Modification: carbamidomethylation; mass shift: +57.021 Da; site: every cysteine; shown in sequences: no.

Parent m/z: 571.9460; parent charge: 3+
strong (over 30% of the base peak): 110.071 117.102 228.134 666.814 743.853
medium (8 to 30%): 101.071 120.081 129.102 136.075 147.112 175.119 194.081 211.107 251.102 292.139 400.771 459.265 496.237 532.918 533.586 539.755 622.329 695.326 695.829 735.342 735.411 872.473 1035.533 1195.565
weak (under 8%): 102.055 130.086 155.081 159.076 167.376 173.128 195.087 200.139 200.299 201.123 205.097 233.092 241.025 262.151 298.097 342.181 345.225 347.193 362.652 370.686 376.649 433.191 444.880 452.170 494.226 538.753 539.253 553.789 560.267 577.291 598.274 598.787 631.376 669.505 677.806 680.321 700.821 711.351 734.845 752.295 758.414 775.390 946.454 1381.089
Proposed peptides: {"VQPGHCYHLYNGLR": "99%"}
Monoisotopic mass: 1712.8205 Da
Mass error: -2.5 ppm
Explained intensity: 61%
Backbone bonds with an ion: 11 of 13
Organism: Mus musculus
Explained peaks:
101.071,imm Q
110.071,imm H
136.075,imm Y
155.081,internal-PG
175.119,y1
195.087,internal-GH
200.139,a2
211.107,b2-NH3
228.134,b2
292.139,internal-PGH
298.097,internal-HC
345.225,y3
452.170,internal-PGHC
459.265,y4
496.237,y12 3+
622.329,y5
666.814,y10 2+
695.326,y11 2+
695.829,y11 2+ isotope
735.342,y12-NH3 2+
735.411,y6
743.853,y12 2+
752.295,internal-PGHCYH
872.473,y7
1035.533,y8
1195.565,y9

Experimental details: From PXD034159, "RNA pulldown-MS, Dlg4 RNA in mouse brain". Organism: Mus musculus. Experimental condition: material: brain lysate; extract: RNA pulldown eluate (biotin elution). Digestion protease: trypsin. Tandem mass spectra were obtained on Q Exactive HF.